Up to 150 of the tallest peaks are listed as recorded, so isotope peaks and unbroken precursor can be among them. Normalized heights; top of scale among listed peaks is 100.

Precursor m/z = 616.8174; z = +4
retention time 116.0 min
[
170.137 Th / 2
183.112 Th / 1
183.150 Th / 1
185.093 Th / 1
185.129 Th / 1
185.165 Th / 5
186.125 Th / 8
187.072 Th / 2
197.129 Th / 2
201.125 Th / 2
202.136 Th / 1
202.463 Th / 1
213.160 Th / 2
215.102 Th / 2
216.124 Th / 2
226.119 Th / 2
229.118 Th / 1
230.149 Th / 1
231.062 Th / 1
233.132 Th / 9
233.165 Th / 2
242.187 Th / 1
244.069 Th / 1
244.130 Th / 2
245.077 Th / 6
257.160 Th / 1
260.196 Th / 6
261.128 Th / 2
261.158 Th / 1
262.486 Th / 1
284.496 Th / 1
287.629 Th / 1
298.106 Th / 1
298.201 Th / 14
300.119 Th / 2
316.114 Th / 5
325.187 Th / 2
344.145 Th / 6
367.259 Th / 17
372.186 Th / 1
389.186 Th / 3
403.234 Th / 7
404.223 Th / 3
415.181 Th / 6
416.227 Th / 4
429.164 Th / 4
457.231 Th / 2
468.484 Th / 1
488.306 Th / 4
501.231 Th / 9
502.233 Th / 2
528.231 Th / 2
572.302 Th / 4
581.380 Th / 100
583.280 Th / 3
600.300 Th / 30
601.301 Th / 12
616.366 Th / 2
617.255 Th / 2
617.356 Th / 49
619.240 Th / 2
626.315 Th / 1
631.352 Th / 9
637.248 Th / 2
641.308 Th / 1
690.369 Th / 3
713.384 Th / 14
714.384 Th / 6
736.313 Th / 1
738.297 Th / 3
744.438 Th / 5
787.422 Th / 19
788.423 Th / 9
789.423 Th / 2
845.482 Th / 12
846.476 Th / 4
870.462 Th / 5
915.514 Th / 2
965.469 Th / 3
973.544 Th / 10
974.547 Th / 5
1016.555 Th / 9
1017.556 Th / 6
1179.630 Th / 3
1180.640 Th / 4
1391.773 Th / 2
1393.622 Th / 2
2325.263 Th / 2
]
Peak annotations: b5 (600.300); y7 (787.422); b6 (713.384); b5 iso1 (601.301); b4 (501.231); y9 (1016.555); y7 iso1 (788.423); b1 (186.125); b6 iso1 (714.384); int(DEV) (344.145); y2 (260.196); y9 iso1 (1017.556); int(ADEV) (415.181); int(ADE) (316.114); a5 (572.302); int(PSDE) (429.164); y4 (488.306); b5-NH3 (583.280); y6 (690.369); y10 (1179.630); int(PSDEV) (528.231); y7 iso2 (789.423); b4 iso1 (502.233); int(PSD) (300.119); y8 (915.514); int(DEVI) (457.231); y2-H2O (242.187); b2 (257.160); b3 (372.186); int(ADE-H2O) (298.106)
ID: (cam)-KADEVIVDDDKYTKPSDEVLK (0.80); K(cam)ADEVIVDDDKYTKPSDEVLK (0.10)
The site of the modification is ambiguous.
Precursor neutral mass: 2463.240 Da

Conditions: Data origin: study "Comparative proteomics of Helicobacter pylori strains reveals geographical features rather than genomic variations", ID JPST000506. Sample conditions: organism: Helicobacter pylori. Cleaved with trypsin.